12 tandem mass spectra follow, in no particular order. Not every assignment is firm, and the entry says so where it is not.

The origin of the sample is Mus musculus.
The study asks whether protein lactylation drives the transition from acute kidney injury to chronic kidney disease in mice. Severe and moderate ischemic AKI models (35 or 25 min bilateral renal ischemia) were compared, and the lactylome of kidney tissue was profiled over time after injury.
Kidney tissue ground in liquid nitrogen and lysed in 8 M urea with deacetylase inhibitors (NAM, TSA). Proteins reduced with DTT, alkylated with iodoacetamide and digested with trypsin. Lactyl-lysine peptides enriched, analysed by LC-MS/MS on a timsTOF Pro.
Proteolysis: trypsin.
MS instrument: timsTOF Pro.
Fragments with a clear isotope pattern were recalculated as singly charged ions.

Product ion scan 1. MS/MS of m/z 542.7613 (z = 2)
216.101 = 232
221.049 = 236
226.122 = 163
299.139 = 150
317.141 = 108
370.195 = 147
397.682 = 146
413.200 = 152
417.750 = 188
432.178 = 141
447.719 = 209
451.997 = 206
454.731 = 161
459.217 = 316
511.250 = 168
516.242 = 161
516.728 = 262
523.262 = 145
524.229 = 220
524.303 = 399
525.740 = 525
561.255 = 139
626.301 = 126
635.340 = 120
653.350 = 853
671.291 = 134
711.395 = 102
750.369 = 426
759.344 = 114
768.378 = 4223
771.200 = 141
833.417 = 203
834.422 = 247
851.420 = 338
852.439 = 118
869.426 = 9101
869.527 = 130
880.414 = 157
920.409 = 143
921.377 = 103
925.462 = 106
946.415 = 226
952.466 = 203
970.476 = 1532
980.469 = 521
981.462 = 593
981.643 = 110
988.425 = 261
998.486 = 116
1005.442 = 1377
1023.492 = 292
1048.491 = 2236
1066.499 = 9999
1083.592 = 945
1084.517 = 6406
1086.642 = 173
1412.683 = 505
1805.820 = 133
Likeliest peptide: NTTDEK(hib)YK - 0.85 or NTTDEKYK(hib) - 0.05
Same sequence; the site is what is uncertain.
PTMs: hydroxyisobutyrylation on K6; Chemical formula: C46H73N11O19; Bonds covered: 5 of 7; Protein's organism: Mus musculus; Neutral mass: 1083.508 Da
Labelled peaks (first sequence):
524.303,y3 +K(hib)YK
653.350,y4 +E
768.378,y5 +D
869.426,y6 +T
970.476,y7 +T
216.101,b2 +NT
317.141,b3 +T
432.178,b4 +D
635.340,y4-H2O
750.369,y5-H2O
851.420,y6-H2O
952.466,y7-H2O
299.139,b3-H2O
920.409,b7-H2O
921.377,b7-NH3
1084.517,parent

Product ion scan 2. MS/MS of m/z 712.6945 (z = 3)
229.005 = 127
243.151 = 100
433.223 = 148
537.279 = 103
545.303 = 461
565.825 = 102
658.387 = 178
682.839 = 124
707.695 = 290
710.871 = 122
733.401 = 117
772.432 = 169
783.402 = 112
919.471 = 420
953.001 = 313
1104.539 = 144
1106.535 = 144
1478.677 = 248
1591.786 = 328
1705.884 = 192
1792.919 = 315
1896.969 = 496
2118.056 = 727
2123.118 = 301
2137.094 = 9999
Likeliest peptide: RDFK(hib)VDQEIM(ox)NIIQER - 0.35
Neutral mass: 2135.062 Da
Labelled peaks:
545.303,y4
658.387,y5 +I
772.432,y6 +N
919.471,y7 +M(ox)
1104.539,b8
682.839,b10^2 +IM(ox)
1478.677,b11 +N
1591.786,b12 +I

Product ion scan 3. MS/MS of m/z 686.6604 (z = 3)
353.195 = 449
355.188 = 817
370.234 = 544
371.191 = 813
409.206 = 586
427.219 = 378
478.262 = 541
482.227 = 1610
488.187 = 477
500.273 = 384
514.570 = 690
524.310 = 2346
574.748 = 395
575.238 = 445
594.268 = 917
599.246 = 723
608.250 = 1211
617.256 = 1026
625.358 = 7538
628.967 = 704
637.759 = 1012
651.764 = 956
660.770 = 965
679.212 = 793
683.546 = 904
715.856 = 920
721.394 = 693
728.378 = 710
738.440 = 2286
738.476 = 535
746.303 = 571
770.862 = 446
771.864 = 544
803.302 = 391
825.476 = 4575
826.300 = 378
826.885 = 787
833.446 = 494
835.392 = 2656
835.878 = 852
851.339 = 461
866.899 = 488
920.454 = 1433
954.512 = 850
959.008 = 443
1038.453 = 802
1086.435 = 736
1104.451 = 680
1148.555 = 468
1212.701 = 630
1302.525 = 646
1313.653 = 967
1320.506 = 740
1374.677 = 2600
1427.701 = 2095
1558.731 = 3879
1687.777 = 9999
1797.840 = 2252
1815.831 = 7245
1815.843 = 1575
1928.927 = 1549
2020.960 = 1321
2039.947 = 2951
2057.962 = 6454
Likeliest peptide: ELQEMDKDDESLTK(hib)YK - 0.90
PTMs: hydroxyisobutyrylation on K14; Chemical formula: C87H140N20O35S; Bonds covered: 11 of 15; Protein's organism: Mus musculus; Neutral mass: 2056.959 Da
Labelled peaks:
524.310,y3 +K(hib)YK
625.358,y4 +T
738.440,y5 +L
825.476,y6 +S
954.512,y7 +E
1427.701,y11
1558.731,y12 +M
1687.777,y13 +E
1815.831,y14 +Q
1928.927,y15 +L
371.191,b3 +ELQ
746.303,b6 +EMD
1104.451,b9 +KDD
617.256,b10^2 +E
1320.506,b11 +S
660.770,b11^2
770.862,y12-H2O^2
835.392,y13-H2O^2
835.878,y13-NH3^2
1797.840,y14-H2O
482.227,b4-H2O
1086.435,b9-H2O
608.250,b10-H2O^2
1302.525,b11-H2O
651.764,b11-H2O^2
2057.962,parent

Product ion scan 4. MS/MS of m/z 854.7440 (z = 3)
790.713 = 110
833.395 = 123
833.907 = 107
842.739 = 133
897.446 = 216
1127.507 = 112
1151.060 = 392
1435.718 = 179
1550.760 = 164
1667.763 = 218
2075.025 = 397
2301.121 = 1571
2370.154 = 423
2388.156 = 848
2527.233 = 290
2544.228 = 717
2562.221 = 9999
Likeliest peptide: SSSPEPVTHLK(hib)WDDPYYDIAR - 0.30
Neutral mass: 2561.210 Da
Labelled peaks:
897.446,y7
1127.507,y9 +DD
2075.025,y16
2301.121,y18 +PE
1151.060,y18^2
2388.156,y19 +S
1435.718,b12
1550.760,b13 +D
833.395,b14^2 +D
2370.154,y19-H2O
2562.221,parent

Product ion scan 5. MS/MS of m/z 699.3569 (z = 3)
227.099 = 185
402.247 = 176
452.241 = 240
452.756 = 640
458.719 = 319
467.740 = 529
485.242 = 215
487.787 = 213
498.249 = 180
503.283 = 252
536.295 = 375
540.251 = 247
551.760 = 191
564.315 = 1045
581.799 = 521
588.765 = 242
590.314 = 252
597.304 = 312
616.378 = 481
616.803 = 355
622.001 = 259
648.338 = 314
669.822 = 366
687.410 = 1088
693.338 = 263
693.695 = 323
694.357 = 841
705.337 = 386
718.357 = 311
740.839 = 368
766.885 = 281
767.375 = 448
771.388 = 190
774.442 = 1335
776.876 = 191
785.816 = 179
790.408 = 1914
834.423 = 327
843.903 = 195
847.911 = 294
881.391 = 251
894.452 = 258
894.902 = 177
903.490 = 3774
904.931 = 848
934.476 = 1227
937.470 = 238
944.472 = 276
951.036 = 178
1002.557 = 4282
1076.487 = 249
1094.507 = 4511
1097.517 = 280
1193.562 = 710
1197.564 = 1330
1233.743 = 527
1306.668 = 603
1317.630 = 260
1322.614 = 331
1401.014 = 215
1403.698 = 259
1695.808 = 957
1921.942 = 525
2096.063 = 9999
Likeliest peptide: AHEILPELVC(cam)C(cam)SAK(hib)NLR - 0.90
PTMs: carbamidomethylation on C10, carbamidomethylation on C11 and hydroxyisobutyrylation on K14; Chemical formula: C89H150N26O28S2; Bonds covered: 13 of 16; Neutral mass: 2095.049 Da
Labelled peaks:
402.247,y3 +NLR
616.378,y4 +K(hib)
687.410,y5 +A
774.442,y6 +S
934.476,y7 +C(cam)
467.740,y7^2
1094.507,y8 +C(cam)
1193.562,y9 +V
1306.668,y10 +L
718.357,y11^2 +E
766.885,y12^2 +P
944.472,y15^2 +EIL
564.315,b5
790.408,b7 +PE
903.490,b8 +L
1002.557,b9 +V
581.799,b10^2 +C(cam)
1322.614,b11 +C(cam)
705.337,b12^2 +S
740.839,b13^2 +A
847.911,b14^2 +K(hib)
904.931,b15^2 +N
1921.942,b16 +L
1076.487,y8-H2O
693.695,parent-NH3^3
2096.063,parent

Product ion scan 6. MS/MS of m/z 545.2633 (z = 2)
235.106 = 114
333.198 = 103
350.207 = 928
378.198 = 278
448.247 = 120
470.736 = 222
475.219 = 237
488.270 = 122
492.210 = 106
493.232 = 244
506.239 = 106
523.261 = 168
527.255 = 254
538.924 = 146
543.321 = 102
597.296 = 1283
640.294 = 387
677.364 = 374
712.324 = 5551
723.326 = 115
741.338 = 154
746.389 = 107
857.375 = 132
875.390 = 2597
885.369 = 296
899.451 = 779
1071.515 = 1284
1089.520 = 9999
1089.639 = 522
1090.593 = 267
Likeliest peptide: K(hib)YDFTSSR - 0.90
PTMs: hydroxyisobutyrylation on K1; Chemical formula: C48H72N12O17; Bonds covered: 5 of 7; Protein's organism: Mus musculus; Neutral mass: 1088.512 Da
Labelled peaks:
597.296,y5
712.324,y6 +D
875.390,y7 +Y
378.198,b2 +K(hib)Y
493.232,b3 +D
640.294,b4 +F
741.338,b5 +T
857.375,y7-H2O
475.219,b3-H2O
723.326,b5-H2O
350.207,a2
1089.520,parent

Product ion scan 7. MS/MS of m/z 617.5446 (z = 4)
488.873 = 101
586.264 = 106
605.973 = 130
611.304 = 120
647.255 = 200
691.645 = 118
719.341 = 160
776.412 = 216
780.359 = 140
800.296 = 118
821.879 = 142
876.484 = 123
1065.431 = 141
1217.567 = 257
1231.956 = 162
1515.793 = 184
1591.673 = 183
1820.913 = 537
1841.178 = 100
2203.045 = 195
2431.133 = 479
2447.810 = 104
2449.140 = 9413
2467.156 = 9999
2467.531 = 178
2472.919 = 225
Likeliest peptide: QHHEDGNHQMLHQVK(hib)MHFK - 0.35
Neutral mass: 2466.149 Da
Labelled peaks:
776.412,y5
1820.913,y14
780.359,y18^3
647.255,b5
488.873,b12^3
800.296,b7-H2O
1065.431,b9-H2O
2467.156,parent

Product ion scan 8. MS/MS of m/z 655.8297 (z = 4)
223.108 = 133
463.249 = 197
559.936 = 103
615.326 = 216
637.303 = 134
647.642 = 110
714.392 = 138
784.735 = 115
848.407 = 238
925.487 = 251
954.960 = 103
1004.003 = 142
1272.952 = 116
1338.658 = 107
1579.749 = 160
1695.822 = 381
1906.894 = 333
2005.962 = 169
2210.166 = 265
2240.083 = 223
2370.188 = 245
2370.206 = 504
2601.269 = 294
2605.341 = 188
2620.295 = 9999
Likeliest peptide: SYC(cam)GHGIHK(hib)LFHTAPNVPHYAK - 0.30
Neutral mass: 2619.290 Da
Labelled peaks:
615.326,y5
714.392,y6 +V
925.487,y8 +PN
463.249,y8^2
2210.166,y19
2370.188,y20 +C(cam)
1695.822,b14
848.407,b14^2
1906.894,b16 +PN
2005.962,b17 +V
2240.083,b19 +PH
223.108,a2
2620.295,parent

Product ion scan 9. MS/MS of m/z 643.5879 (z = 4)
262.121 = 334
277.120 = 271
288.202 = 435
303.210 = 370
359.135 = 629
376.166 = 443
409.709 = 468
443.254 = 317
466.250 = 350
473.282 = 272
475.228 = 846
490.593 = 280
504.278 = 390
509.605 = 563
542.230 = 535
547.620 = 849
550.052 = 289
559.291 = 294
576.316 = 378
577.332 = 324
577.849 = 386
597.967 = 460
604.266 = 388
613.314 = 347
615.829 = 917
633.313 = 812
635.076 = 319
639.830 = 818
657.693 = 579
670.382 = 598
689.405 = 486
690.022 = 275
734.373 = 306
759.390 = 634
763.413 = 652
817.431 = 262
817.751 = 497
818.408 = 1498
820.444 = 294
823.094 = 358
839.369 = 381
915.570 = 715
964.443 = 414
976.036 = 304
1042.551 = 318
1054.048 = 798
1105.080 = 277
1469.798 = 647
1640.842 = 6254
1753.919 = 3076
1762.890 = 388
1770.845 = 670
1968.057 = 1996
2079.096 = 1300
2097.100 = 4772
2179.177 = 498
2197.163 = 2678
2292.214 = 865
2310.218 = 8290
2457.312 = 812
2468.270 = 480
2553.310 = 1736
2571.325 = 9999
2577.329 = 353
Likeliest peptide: NFNVEK(hib)IN(deam)GEWHTIILASDKR - 0.80 or NFNVEK(hib)INGEWHTIILASDKR isolated at M+1 - 0.10
Deamidation and a 13C precursor both add about 1 Da.
Neutral mass: 2570.322 Da
Labelled peaks (first sequence):
303.210,y2 +KR
576.316,y5 +ASD
689.405,y6 +L
915.570,y8 +II
577.332,y10^2 +HT
670.382,y11^2 +W
763.413,y13^2 +GE
1640.842,y14 +N(deam)
547.620,y14^3
1753.919,y15 +I
1968.057,y16 +K(hib)
2097.100,y17 +E
2310.218,y19 +NV
2457.312,y20 +F
262.121,b2 +NF
376.166,b3 +N
475.228,b4 +V
604.266,b5 +E
818.408,b6 +K(hib)
409.709,b6^2
466.250,b7^2 +I
559.291,y5-NH3
976.036,y16-NH3^2
2079.096,y17-H2O
2179.177,y18-NH3
2292.214,y19-H2O
359.135,b3-NH3
2571.325,parent
443.254,VEK(hib) internal

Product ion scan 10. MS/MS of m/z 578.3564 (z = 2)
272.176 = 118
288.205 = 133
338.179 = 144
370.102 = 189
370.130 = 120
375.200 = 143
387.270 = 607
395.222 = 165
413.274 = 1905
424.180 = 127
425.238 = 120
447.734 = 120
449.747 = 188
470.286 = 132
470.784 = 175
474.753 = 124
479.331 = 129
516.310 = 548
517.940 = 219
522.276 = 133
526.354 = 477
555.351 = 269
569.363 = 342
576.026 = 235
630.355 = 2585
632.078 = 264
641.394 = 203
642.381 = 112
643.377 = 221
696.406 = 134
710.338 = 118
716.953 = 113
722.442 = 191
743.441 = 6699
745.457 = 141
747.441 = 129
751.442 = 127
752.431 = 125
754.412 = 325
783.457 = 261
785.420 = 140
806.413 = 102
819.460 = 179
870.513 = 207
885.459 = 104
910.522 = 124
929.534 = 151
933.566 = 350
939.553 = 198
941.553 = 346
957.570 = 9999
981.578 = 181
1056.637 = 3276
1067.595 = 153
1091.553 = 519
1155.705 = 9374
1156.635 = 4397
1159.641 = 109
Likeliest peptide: VVK(hib)LNEVIR - 0.90
PTMs: hydroxyisobutyrylation on K3; Chemical formula: C52H94N14O15; Bonds covered: 8 of 8; Protein's organism: Mus musculus; Neutral mass: 1154.698 Da
Labelled peaks:
288.205,y2 +IR
387.270,y3 +V
516.310,y4 +E
630.355,y5 +N
743.441,y6 +L
957.570,y7 +K(hib)
1056.637,y8 +V
413.274,b3 +VVK(hib)
526.354,b4 +L
981.578,b8
939.553,y7-H2O
470.286,y7-H2O^2
751.442,b6-H2O
1155.705,parent

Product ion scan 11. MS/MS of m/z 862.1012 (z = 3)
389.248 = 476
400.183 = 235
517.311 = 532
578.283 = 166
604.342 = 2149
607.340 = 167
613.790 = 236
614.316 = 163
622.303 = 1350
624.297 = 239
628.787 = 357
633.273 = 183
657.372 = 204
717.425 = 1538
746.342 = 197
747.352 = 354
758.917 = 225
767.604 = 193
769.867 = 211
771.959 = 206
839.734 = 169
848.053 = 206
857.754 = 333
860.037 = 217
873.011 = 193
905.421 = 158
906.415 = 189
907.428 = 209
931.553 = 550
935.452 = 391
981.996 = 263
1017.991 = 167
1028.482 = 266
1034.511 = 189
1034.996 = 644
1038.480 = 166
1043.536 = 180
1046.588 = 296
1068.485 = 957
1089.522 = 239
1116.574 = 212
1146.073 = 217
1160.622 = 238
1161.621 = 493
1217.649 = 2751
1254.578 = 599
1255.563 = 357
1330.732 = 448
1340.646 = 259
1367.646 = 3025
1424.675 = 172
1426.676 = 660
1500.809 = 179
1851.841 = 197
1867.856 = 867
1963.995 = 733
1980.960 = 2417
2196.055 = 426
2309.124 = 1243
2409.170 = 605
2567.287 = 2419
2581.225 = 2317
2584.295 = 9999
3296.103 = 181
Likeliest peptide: KYC(cam)GLPGEYWLGNDK(hib)ISQLTR - 0.90
PTMs: carbamidomethylation on C3 and hydroxyisobutyrylation on K15; Chemical formula: C116H178N30O35S; Bonds covered: 13 of 20; Protein's organism: Mus musculus; Neutral mass: 2583.282 Da
Labelled peaks:
389.248,y3 +LTR
517.311,y4 +Q
604.342,y5 +S
717.425,y6 +I
931.553,y7 +K(hib)
1046.588,y8 +D
1160.622,y9 +N
1217.649,y10 +G
1330.732,y11 +L
758.917,y12^2 +W
981.996,y16^2
622.303,b5
905.421,b8 +PGE
1068.485,b9 +Y
1254.578,b10 +W
1367.646,b11 +L
1424.675,b12 +G
769.867,b13^2 +N
1867.856,b15 +DK(hib)
1980.960,b16 +I
1034.511,b17^2 +S
2196.055,b18 +Q
2309.124,b19 +L
1089.522,b18-H2O^2
1146.073,b19-H2O^2
2584.295,parent
400.183,LGND internal

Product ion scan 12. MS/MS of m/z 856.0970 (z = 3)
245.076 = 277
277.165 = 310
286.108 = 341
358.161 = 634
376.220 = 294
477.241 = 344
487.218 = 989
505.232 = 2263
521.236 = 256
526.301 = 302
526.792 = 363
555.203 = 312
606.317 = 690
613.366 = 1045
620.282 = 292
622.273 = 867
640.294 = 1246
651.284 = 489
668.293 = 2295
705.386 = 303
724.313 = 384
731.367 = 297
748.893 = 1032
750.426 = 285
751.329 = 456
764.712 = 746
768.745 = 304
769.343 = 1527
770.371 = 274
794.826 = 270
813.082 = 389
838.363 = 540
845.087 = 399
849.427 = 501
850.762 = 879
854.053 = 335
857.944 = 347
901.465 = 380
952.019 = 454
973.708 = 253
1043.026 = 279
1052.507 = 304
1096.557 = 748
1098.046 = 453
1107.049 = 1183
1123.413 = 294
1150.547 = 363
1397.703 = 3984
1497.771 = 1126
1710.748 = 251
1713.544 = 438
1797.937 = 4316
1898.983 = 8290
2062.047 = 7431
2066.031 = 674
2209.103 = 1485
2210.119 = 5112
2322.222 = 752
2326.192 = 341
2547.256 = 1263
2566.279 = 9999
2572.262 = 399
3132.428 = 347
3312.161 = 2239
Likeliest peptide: EDIFYTSK(hib)VWC(cam)TSLHPELVR - 0.90
PTMs: hydroxyisobutyrylation on K8 and carbamidomethylation on C11; Chemical formula: C117H176N28O35S; Bonds covered: 12 of 19; Protein's organism: Mus musculus; Neutral mass: 2565.269 Da
Labelled peaks:
613.366,y5
750.426,y6 +H
526.301,y9^2 +TSL
606.317,y10^2 +C(cam)
1397.703,y11 +W
748.893,y12^2 +V
1797.937,y14 +SK(hib)
1898.983,y15 +T
2062.047,y16 +Y
2209.103,y17 +F
2322.222,y18 +I
813.082,y19^3 +D
245.076,b2 +ED
358.161,b3 +I
505.232,b4 +F
668.293,b5 +Y
769.343,b6 +T
1096.557,y17-NH3^2
487.218,b4-H2O
751.329,b6-H2O
838.363,b7-H2O
1052.507,b8-H2O
2566.279,parent